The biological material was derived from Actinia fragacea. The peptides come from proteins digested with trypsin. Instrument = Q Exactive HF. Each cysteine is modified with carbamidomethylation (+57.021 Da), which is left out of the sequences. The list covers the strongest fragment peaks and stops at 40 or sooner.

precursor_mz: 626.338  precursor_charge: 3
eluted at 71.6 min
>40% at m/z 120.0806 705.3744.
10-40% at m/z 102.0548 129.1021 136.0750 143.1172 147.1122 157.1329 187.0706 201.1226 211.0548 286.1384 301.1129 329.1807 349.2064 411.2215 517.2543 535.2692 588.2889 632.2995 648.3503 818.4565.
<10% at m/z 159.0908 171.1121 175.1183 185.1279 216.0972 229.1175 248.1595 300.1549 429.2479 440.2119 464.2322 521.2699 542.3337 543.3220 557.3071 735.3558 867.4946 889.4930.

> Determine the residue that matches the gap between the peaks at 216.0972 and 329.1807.
That is a gap of 113.0835, so it matches leucine or isoleucine (L/I) (residue mass 113.0841).

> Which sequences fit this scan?
QSIVFLGENAIGIADTTK (firm, 99%)

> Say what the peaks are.
705.3744 -> y7, 120.0806 -> immonium F, 818.4565 -> y8, 187.0706 -> GE internal, 129.1021 -> y1-H2O, 517.2543 -> y5-H2O, 102.0548 -> immonium E, 349.2064 -> y3, 535.2692 -> y5, 147.1122 -> y1, 301.1129 -> GEN internal, 157.1329 -> AI-CO internal, 648.3503 -> y6, 411.2215 -> b4-NH3, 143.1172 -> LG-CO internal, 201.1226 -> SI internal, 329.1807 -> b3, 216.0972 -> b2, 248.1595 -> y2, 171.1121 -> LG internal, 464.2322 -> y4, 557.3071 -> b5-H2O, 889.4930 -> y9, 185.1279 -> AI internal, 300.1549 -> LGE internal

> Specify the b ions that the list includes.
b2 and b3.

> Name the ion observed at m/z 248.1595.
The peak at m/z 248.1595 is y2: the last 2 residues (TK), charge 1+.